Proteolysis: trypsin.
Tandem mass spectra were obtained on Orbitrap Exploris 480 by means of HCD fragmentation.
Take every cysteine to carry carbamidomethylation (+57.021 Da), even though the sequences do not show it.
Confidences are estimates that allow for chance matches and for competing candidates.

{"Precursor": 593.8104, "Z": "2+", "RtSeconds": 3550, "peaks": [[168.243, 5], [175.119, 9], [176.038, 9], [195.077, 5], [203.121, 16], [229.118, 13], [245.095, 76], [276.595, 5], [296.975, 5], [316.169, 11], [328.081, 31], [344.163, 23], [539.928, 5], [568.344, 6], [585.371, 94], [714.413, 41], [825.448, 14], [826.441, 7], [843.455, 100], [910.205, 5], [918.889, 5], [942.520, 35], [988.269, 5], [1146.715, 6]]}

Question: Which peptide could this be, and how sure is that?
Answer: (ac)-AMVEEPILSR
Certainty: high, 99%

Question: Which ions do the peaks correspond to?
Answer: 175.119 is y_1, 229.118 is int(VE), 245.095 is b_2, 316.169 is a_3, 344.163 is b_3, 568.344 is y_5-NH3, 585.371 is y_5, 714.413 is y_6, 825.448 is y_7-H2O, 843.455 is y_7, 942.520 is y_8